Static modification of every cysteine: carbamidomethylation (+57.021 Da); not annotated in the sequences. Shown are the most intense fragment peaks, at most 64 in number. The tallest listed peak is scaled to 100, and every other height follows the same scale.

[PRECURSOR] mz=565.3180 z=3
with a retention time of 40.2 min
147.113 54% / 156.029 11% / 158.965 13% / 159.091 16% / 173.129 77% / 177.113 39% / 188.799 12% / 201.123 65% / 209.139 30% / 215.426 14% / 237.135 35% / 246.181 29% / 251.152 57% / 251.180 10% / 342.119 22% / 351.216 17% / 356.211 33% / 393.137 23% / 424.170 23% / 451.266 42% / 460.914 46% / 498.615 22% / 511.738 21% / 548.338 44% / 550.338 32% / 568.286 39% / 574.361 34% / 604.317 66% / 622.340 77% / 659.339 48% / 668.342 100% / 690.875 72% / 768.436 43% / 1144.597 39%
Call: SLLHVAASFGHSQIVK, 99%
Modified residues: none | Theoretical neutral mass: 1692.9311 Da | Share of listed intensity explained: 77% | Cleavages seen: 11 of 15 | Observed mass: 1692.932 Da | Stretches of unproven order: S1-L2, A6-F9
Peaks accounted for:
668.342: b13^2+
173.129: a2
622.340: y12^2+
690.875: y13^2+
604.317: b12^2+
201.123: b2
251.152: internal LH
147.113: y1
659.339: b13-H2O^2+
460.914: y13^3+
768.436: y7
451.266: b4
1144.597: y11
237.135: internal HV
574.361: y5
356.211: y6^2+
550.338: b5
209.139: internal HV-CO
246.181: y2
498.615: y14^3+

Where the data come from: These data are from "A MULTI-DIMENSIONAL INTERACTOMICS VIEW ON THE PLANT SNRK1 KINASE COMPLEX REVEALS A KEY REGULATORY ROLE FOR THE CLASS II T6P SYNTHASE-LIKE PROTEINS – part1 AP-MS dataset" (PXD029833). This one is from Arabidopsis thaliana. The study maps the protein interaction landscape of the plant SnRK1 kinase complex in Arabidopsis. This part holds affinity purification–mass spectrometry runs of GSrhino-tagged SnRK1 subunits and interactors, expressed in cell cultures or seedlings, with some experiments using DSP cross-linking or digitonin. Protease used: trypsin.